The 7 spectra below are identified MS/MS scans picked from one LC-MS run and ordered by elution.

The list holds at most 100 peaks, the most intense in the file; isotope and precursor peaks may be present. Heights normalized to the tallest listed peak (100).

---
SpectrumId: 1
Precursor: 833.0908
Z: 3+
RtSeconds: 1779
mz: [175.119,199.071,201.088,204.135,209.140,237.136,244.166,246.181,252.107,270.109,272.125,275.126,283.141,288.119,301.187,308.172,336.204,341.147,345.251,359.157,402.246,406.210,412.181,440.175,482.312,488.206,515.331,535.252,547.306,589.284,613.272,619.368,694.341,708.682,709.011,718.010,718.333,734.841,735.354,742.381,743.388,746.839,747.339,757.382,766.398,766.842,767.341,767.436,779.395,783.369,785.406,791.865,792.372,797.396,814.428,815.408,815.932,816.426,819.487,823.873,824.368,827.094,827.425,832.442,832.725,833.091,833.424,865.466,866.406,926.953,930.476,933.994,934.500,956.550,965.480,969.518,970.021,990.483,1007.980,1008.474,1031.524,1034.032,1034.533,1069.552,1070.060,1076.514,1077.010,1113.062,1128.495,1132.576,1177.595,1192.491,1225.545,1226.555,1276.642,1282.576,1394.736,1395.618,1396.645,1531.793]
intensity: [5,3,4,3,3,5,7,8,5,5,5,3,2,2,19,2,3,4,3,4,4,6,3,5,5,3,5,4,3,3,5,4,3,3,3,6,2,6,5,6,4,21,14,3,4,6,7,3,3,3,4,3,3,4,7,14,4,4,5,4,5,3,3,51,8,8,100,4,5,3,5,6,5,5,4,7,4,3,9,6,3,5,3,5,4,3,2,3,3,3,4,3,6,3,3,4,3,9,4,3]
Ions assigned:
mz,ion
246.181,y2 +VK
345.251,y3 +V
482.312,y4 +H
619.368,y5 +H
819.487,y7 +TV
956.550,y8 +H
547.306,y9²⁺ +H
1394.736,y12 +ATE
1531.793,y13 +H
766.398,y13²⁺
815.932,y14²⁺ +V
865.466,y15²⁺ +V
933.994,y16²⁺ +H
969.518,y17²⁺ +A
1034.032,y18²⁺ +E
1069.552,y19²⁺ +A
1113.062,y20²⁺ +S
742.381,y20³⁺
1177.595,y21²⁺ +E
272.125,b3 +AAE
359.157,b4 +S
767.341,b8
866.406,b9 +V
965.480,b10 +V
1007.980,b19²⁺
1076.514,b20²⁺ +H
757.382,y13-H2O²⁺
341.147,b4-H2O
412.181,b5-H2O
270.109,AES-H2O internal
288.119,AES internal
308.172,AHV internal
336.204,HVV internal
934.500,y16²⁺ iso1
970.021,y17²⁺ iso1
1008.474,b19²⁺ iso1
1034.533,y18²⁺ iso1
1070.060,y19²⁺ iso1
1077.010,b20²⁺ iso1
Ranking:
#1 AAESAEAHVVHATEHHTVHHVVK with an M+1 precursor, probability 0.99
Protein's organism: Caenorhabditis elegans
Residues whose order the peaks leave open: A12-E14, T17-V18, V22-K23

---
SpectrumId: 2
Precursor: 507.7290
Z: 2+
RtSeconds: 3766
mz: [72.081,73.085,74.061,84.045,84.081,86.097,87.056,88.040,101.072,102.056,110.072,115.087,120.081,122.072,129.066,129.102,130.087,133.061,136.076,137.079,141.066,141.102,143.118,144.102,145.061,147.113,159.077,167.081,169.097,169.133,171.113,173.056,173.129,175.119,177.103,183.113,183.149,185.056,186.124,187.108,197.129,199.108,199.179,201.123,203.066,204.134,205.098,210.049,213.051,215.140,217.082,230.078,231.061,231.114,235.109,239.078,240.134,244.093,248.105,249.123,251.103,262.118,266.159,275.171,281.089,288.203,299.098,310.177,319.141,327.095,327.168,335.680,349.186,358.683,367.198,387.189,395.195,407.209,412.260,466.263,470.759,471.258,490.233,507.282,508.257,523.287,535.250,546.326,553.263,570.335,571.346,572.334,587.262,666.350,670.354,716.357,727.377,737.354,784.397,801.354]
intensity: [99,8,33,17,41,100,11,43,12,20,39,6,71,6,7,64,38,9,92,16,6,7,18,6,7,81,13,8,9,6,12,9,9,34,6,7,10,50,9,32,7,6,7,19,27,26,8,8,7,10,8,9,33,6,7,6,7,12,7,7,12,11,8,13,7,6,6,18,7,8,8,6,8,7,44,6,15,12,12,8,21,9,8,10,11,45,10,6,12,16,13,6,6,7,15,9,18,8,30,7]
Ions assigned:
mz,ion
147.113,y1 +K
310.177,y2 +Y
367.198,y3 +G
466.263,y4 +V
523.287,y5 +G
670.354,y6 +F
335.680,y6²⁺
727.377,y7 +G
784.397,y8 +G
231.061,b2 +DN[Deamidated]
129.102,y1-H2O
130.087,y1-NH3
349.186,y3-H2O
327.168,y6-NH3²⁺
213.051,b2-H2O
327.095,b4-H2O
88.040,a1
203.066,a2
230.078,N[Deamidated]GG internal
262.118,GGF internal
319.141,GGFG internal
72.081,Imm-V
84.081,Imm-K-NH3
120.081,Imm-F
136.076,Imm-Y
73.085,Imm-V iso1
137.079,Imm-Y iso1
Ranking:
#1 DN[Deamidated]GGFGVGYK, probability 0.98
Protein's organism: Caenorhabditis elegans
Residues whose order the peaks leave open: D1-N2

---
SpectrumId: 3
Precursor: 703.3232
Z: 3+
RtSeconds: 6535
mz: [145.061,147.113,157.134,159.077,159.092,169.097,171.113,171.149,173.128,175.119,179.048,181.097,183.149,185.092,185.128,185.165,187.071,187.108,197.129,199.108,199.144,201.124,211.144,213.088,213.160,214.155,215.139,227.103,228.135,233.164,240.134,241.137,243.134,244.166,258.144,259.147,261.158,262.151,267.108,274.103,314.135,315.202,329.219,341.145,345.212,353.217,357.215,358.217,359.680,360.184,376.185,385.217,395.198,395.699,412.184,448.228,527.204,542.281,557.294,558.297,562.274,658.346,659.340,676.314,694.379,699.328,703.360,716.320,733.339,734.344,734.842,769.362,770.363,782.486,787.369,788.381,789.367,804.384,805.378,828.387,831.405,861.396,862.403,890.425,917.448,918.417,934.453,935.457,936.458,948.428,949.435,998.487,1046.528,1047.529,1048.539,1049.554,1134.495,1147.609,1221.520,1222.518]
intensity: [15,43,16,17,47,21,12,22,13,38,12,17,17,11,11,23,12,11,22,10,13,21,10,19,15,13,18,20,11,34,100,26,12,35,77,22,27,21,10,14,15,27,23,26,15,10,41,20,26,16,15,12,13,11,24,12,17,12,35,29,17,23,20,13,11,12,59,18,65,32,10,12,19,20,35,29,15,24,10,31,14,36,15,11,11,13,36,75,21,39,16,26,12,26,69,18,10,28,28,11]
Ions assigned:
mz,ion
175.119,y1 +R
262.151,y2 +S
448.228,y3 +W
562.274,y4 +N
676.314,y5 +N
733.339,y6 +G
804.384,y7 +A
861.396,y8 +G
948.428,y9 +S
1134.495,y11 +GE
1221.520,y12 +S
261.158,b2 +LF
376.185,b3 +D
716.320,b6 +PEN
787.369,b7 +A
769.362,b7-H2O
233.164,a2
240.134,AVS-H2O internal
258.144,AVS internal
274.103,SGE internal
341.145,PEN internal
412.184,PENA internal
159.092,Imm-W
241.137,AVS-H2O internal iso1
259.147,AVS internal iso1
734.344,y6 iso1
770.363,b7-H2O iso1
862.403,y8 iso1
949.435,y9 iso1
1222.518,y12 iso1
Ranking:
#1 LFDPENAVSGESGAGNNWSR with an M+1 precursor, probability 0.99
Protein's organism: Caenorhabditis elegans
Residues whose order the peaks leave open: L1-F2, P4-N6, G10-E11

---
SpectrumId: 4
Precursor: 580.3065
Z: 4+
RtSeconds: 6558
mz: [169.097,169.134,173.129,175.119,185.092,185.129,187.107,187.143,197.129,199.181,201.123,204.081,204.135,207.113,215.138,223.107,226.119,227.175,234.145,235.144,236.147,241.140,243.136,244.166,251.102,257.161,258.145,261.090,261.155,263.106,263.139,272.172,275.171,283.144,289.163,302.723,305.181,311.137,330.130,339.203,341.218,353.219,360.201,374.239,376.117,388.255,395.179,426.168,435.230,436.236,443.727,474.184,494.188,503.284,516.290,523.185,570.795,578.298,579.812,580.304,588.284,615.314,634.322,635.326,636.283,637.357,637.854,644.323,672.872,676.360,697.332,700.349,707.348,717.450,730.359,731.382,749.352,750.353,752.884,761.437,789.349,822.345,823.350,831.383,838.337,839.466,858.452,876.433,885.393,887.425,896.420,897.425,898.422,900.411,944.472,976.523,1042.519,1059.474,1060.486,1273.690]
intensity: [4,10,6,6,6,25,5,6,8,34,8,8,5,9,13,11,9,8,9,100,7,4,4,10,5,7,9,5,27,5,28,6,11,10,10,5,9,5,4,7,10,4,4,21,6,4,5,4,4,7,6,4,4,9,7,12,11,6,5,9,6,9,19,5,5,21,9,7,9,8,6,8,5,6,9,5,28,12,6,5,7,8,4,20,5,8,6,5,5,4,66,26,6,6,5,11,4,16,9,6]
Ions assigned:
mz,ion
275.171,y2 +QK
388.255,y3 +I
839.466,y7
976.523,y8 +H
1273.690,y11 +PSI
637.357,y11²⁺
672.872,y12²⁺ +A
752.884,y13²⁺ +C[Carbamidomethyl]
578.298,y15³⁺ +DL
227.175,b2 +LI
700.349,b7
257.161,y2-H2O
258.145,y2-NH3
353.219,b4-H2O
199.181,a2
637.854,y11²⁺ iso1
Ranking:
#1 LIGSVDDLC[Carbamidomethyl]APSIHSNLHIQK with an M+1 precursor, probability 0.99
Protein's organism: Caenorhabditis elegans
Residues whose order the peaks leave open: G3-D6, P11-I13, S15-H18, Q20-K21

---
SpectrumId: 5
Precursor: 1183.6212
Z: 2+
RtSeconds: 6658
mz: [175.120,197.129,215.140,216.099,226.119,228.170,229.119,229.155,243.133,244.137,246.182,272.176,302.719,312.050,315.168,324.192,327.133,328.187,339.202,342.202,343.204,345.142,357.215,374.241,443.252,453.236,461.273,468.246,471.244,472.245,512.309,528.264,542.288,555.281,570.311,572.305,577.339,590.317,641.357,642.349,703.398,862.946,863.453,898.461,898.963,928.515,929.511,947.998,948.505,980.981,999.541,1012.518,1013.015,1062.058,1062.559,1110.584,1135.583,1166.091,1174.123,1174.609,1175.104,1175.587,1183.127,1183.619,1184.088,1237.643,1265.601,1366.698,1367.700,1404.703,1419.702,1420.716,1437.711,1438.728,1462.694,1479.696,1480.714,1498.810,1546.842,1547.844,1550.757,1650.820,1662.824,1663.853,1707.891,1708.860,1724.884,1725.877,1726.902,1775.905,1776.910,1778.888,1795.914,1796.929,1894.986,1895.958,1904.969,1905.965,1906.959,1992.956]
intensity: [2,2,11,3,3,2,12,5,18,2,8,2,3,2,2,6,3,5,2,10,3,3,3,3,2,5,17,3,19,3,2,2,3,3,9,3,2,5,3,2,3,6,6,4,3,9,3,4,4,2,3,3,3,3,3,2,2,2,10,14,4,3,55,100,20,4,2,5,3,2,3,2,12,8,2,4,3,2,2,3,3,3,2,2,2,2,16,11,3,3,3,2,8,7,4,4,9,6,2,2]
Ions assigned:
mz,ion
246.182,y2 +VK
374.241,y3 +Q
461.273,y4 +S
590.317,y5 +E
703.398,y6 +L
928.515,y8 +PQ
999.541,y9 +A
1498.810,y13
1724.884,y15 +PE
862.946,y15²⁺
1795.914,y16 +A
898.461,y16²⁺
1894.986,y17 +V
947.998,y17²⁺
1012.518,y18²⁺ +E
1062.058,y19²⁺ +V
243.133,b2 +EI
342.202,b3 +V
471.244,b4 +E
570.311,b5 +V
641.357,b6 +A
1237.643,b11
1366.698,b12 +E
1437.711,b13 +A
1662.824,b15 +PQ
1775.905,b16 +L
1904.969,b17 +E
228.170,y2-H2O
229.155,y2-NH3
357.215,y3-NH3
572.305,y5-H2O
1110.584,y10-H2O
1778.888,y16-NH3
324.192,b3-H2O
453.236,b4-H2O
1419.702,b13-H2O
215.140,a2
443.252,a4
1174.123,parent-H2O²⁺
1174.609,parent-NH3²⁺
216.099,SQ internal
226.119,PQ internal
229.119,VE internal
315.168,SQV internal
327.133,ESQ-H2O internal
328.187,VEV internal
339.202,PQL internal
345.142,ESQ internal
468.246,PQLE internal
555.281,PQLES internal
244.137,b2 iso1
343.204,b3 iso1
472.245,b4 iso1
863.453,y15²⁺ iso1
898.963,y16²⁺ iso1
929.511,y8 iso1
948.505,y17²⁺ iso1
1013.015,y18²⁺ iso1
1062.559,y19²⁺ iso1
1175.104,parent-NH3²⁺ iso1
1367.700,b12 iso1
1420.716,b13-H2O iso1
1725.877,y15 iso1
1776.910,b16 iso1
1796.929,y16 iso1
1905.965,b17 iso1
1906.959,b17 iso2
Ranking:
#1 EIVEVAPEVRDEAPQLESQVK with an M+1 precursor, probability 0.99
Protein's organism: Caenorhabditis elegans
Residues whose order the peaks leave open: E1-I2, P7-E8, V9-D11, P14-Q15, V20-K21

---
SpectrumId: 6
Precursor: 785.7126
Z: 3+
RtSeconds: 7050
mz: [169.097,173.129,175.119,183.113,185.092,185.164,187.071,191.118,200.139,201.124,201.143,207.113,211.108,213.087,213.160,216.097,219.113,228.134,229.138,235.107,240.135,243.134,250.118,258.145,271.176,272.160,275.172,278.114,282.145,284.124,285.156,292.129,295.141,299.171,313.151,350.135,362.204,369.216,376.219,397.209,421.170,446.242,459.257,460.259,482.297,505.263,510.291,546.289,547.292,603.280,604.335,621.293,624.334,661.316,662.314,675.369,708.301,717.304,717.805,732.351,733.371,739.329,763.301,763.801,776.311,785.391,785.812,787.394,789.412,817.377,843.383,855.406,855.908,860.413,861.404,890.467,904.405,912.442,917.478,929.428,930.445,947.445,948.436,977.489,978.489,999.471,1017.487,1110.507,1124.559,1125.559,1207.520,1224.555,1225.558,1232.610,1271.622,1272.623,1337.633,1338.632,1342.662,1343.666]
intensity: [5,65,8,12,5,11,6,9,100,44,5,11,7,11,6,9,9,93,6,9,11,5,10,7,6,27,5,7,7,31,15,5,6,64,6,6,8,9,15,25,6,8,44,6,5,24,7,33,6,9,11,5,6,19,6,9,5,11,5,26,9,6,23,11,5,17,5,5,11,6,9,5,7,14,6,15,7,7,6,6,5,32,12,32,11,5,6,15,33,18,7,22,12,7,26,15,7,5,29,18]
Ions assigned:
mz,ion
275.172,y2 +QK
362.204,y3 +S
459.257,y4 +P
546.289,y5 +S
661.316,y6 +D
732.351,y7 +A
860.413,y8 +Q
947.445,y9 +S
1110.507,y10 +Y
1224.555,y11 +N
1337.633,y12 +I
201.124,b2 +SI
272.160,b3 +A
621.293,b6 +YGE
904.405,b9 +PDA
1017.487,b10 +L
258.145,y2-NH3
843.383,y8-NH3
929.428,y9-H2O
1207.520,y11-NH3
183.113,b2-H2O
603.280,b6-H2O
999.471,b10-H2O
173.129,a2
284.124,GEP internal
292.129,AYG internal
295.141,PSQ-H2O internal
313.151,PSQ internal
350.135,YGE internal
397.209,PDAL internal
421.170,AYGE internal
510.291,PDALI internal
624.334,PDALIN internal
460.259,y4 iso1
547.292,y5 iso1
662.314,y6 iso1
1225.558,y11 iso1
1338.632,y12 iso1
Ranking:
#1 SIAYGEPDALINYSQADSPSQK with an M+1 precursor, probability 0.99
Protein's organism: Caenorhabditis elegans
Residues whose order the peaks leave open: S1-I2, Y4-E6, P7-A9, Q21-K22

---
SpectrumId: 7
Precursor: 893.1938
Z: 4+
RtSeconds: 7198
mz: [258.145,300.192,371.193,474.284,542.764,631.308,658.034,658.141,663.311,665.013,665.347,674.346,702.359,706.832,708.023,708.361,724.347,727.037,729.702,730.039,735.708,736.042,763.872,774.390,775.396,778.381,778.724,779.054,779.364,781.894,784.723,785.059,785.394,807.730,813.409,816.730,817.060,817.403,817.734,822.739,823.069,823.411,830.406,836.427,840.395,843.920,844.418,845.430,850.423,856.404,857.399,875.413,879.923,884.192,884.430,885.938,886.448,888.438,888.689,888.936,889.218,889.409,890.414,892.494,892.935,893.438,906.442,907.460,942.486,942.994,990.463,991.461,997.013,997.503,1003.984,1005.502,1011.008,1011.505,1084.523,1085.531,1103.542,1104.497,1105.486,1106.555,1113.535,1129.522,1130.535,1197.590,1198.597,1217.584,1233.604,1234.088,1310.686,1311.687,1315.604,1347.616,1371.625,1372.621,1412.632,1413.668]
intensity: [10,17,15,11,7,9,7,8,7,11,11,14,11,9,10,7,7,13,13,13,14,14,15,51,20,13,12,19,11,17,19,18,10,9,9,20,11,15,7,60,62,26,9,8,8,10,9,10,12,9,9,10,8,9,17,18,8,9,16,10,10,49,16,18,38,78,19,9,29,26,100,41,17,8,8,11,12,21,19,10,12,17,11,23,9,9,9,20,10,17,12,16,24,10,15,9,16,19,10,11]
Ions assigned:
mz,ion
474.284,y3 +WIR
774.390,y6 +GNE
889.409,y7 +D
990.463,y8 +T
1103.542,y9 +I
1217.584,y10 +N
724.347,y12²⁺ +TE
1003.984,y17²⁺
371.193,b6²⁺
856.404,b7 +D
1084.523,b9 +VE
542.764,b9²⁺
1197.590,b10 +L
1310.686,b11 +I
781.894,b13²⁺ +HD
850.423,b14²⁺ +H
885.938,b15²⁺ +A
942.486,b16²⁺ +L
1011.008,b17²⁺ +H
674.346,b17³⁺
708.023,b18³⁺ +T
784.723,b20³⁺ +TE
1233.604,b21²⁺ +N
822.739,b21³⁺
1234.088,y21-H2O²⁺
888.438,parent-H2O⁴⁺
888.689,parent-NH3⁴⁺
892.935,parent⁴⁺
708.361,b18³⁺ iso1
775.396,y6 iso1
785.059,b20³⁺ iso1
785.394,b20³⁺ iso2
823.069,b21³⁺ iso1
823.411,b21³⁺ iso2
888.936,parent-NH3⁴⁺ iso1
890.414,y7 iso1
942.994,b16²⁺ iso1
991.461,y8 iso1
1011.505,b17²⁺ iso1
1085.531,b9 iso1
1198.597,b10 iso1
1311.687,b11 iso1
Ranking:
#1 VLEQDRDVELIHDHALHTTENITDGNEWIR with an M+1 precursor, probability 0.99
Protein's organism: Caenorhabditis elegans
Residues whose order the peaks leave open: V1-R6, V8-E9, H12-D13, T19-E20, G25-E27, W28-R30

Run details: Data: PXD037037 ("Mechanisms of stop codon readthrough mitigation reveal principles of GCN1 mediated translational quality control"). The study's record names Caenorhabditis elegans and Homo sapiens. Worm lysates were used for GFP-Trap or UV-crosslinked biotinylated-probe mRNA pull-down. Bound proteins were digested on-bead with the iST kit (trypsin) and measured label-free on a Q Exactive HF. Proteins were proteolysed with trypsin. Setup: Q Exactive HF, HCD.